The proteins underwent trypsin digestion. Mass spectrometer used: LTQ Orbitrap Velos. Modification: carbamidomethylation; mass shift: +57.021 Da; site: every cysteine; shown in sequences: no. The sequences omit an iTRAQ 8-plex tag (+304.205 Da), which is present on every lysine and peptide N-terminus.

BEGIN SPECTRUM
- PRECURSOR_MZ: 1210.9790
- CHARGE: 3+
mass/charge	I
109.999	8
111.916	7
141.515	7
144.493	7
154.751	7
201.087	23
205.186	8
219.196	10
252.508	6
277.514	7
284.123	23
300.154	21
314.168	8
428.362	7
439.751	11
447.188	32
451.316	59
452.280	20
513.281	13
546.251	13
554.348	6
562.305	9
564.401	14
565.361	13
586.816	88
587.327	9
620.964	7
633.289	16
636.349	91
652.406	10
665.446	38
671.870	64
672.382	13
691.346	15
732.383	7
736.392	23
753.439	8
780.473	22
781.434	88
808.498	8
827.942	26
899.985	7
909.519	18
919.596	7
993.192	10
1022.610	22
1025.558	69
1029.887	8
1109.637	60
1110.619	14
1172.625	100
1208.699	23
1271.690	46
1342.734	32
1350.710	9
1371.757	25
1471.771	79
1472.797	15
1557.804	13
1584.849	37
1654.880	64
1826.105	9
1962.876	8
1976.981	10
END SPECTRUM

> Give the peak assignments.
{"201.087": "internal-AE", "284.123": "internal-PGE", "300.154": "internal-VAE", "314.168": "internal-AEI", "447.188": "internal-PGEY", "451.316": "y1", "452.280": "b1", "546.251": "internal-PGEYV", "564.401": "y2", "565.361": "b2", "633.289": "internal-PGEYVS", "665.446": "y3", "691.346": "internal-PFFVAE", "753.439": "a4", "780.473": "y4", "781.434": "b4", "827.942": "y12 2+", "909.519": "y5", "1022.610": "y6", "1025.558": "b6", "1109.637": "y7", "1172.625": "b7", "1208.699": "y8", "1271.690": "b8", "1342.734": "b9", "1371.757": "y9", "1471.771": "b10", "1584.849": "b11", "1654.880": "y12"}

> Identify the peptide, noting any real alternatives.
FLSQ(deam)PFFVAEIFTGSPGEYVSLEDTIK - 98%

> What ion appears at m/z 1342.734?
m/z 1342.734 represents b9, namely the first 9 residues (FLSQPFFVA), charge 1+.